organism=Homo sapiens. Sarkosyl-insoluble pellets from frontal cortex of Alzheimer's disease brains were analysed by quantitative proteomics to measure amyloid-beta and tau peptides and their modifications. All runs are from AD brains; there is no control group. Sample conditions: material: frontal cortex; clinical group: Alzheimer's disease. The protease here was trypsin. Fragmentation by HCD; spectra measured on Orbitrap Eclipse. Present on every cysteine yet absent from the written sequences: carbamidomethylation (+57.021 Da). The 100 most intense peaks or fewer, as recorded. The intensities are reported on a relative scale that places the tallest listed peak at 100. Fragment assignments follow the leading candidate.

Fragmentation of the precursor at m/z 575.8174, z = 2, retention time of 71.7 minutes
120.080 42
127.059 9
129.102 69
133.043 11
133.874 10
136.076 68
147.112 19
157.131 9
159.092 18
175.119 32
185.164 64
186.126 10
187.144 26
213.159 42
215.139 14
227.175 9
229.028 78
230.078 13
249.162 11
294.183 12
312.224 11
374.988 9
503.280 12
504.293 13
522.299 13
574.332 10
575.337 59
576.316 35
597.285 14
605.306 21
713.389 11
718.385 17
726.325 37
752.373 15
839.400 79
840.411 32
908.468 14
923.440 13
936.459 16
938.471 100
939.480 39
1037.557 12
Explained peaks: 133.043: immonium C(cam), 136.076: immonium Y, 175.119: y1, 185.164: a2, 213.159: b2, 312.224: b3, 597.285: y4, 726.325: y5, 839.400: y6, 938.471: y7, 939.480: y7+i, 1037.557: y8
Ranked matches:
  LVVLECYVR, 99%
Mods: only the fixed ones; Matched intensity: 44%; Backbone bonds with an ion: 6 of 8; Organism: Homo sapiens; Stretches of unproven order: C6-V8